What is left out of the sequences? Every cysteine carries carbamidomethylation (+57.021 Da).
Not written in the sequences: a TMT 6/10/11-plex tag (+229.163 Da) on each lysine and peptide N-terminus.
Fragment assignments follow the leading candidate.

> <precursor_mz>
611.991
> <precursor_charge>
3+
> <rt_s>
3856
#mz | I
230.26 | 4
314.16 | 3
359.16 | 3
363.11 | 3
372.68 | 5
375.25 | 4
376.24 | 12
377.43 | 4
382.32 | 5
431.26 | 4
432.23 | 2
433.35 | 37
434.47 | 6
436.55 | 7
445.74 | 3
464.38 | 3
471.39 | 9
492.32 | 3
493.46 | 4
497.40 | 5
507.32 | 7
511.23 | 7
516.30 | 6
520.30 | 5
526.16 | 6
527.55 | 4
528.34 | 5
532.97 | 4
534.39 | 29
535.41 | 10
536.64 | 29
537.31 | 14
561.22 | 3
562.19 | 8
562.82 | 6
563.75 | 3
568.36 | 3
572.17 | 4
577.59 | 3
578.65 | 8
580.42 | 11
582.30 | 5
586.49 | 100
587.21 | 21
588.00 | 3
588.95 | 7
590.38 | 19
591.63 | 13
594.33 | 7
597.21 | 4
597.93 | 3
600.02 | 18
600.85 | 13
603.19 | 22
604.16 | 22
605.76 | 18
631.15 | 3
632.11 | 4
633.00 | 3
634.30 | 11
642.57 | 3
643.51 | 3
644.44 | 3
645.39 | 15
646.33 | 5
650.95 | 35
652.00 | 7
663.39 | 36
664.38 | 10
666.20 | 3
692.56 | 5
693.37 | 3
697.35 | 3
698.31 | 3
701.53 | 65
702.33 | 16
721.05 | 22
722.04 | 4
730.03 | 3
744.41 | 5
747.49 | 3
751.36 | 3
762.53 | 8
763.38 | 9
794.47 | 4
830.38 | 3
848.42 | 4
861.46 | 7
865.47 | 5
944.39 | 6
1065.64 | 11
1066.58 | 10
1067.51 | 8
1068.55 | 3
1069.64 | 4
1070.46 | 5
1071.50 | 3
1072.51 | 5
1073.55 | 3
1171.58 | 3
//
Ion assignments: 376.24: y1; 433.35: y2; 534.39: y3; 663.39: y4; 762.53: y5; 445.74: y6++; 944.39: b7; 1072.51: b8; 536.64: b8++; 1171.58: b9; 586.49: b9++; 650.95: b10++; 701.53: b11++; 645.39: y4-H2O; 721.05: b12-H2O++; 377.43: y1 isotope; 434.47: y2 isotope; 535.41: y3 isotope; 664.38: y4 isotope; 1073.55: b8 isotope
Shortlist:
1. TDSAPDQQVETGK | high
Intensity explained: 46%
Cleavages seen: 6 of 12
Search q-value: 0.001
Protein match: Rho GTPase-activating protein 21 (ARHGAP21, Q5T5U3)
Residues: 669-681
Neutral mass: 1832.951 Da

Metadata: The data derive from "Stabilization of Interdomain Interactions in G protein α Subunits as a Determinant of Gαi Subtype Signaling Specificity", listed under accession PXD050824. The sample was obtained from Homo sapiens. On-bead tryptic digestion of proximity-labeled proteins, TMT 11-plex labeling, high-pH reversed-phase fractionation into eight fractions; nanoLC C18 50 cm, Orbitrap Fusion with multinotch SPS-MS3 quantitation. Enzymatic digestion was performed using trypsin. The fragmentation method was CID, and the measurements were made on Orbitrap Fusion. The fragment scans are low resolution (about ±0.5 m/z).